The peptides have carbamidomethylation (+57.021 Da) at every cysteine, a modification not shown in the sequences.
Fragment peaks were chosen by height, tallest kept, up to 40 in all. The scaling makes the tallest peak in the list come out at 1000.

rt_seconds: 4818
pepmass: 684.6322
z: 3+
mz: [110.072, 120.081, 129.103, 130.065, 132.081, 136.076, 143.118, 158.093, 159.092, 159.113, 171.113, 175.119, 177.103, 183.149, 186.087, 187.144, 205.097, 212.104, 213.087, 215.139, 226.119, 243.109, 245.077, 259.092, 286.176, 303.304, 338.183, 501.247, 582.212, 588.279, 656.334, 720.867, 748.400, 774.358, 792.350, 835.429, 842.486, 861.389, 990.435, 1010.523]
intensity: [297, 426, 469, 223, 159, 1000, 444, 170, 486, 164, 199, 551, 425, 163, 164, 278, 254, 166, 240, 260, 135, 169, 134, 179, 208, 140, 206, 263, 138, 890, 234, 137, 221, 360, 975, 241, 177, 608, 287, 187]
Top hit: GLEDNQGGQYESWSYYR
Chance of being right: 0.99
Formula: C90H122N24O32 | Explained intensity: 48% | Backbone bonds with an ion: 8 of 16 | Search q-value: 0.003 | Protein: DnaJ homolog subfamily C member 10 (Dnajc10, Q9DC23) | Organism: Mus musculus
Peak assignments: 136.08 imm Y, 143.12 a2+, 158.09 y1-NH3+, 159.09 imm W, 171.11 b2+, 175.12 y1+, 186.09 int(QG), 243.11 int(NQ), 245.08 int(ED), 338.18 y2+, 501.25 y3+, 588.28 y4+, 774.36 y5+, 861.39 y6+, 990.44 y7+

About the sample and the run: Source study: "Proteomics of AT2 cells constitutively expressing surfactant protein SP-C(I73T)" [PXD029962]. The sample was prepared from Mus musculus. The sample: strain: C57BL/6J; material: isolated lung alveolar type 2 cells; genotype: Sftpc I73T knock-in (I73T/CreERT). Protease: trypsin. The measurements used Q Exactive HF as the mass spectrometer and HCD for fragmentation.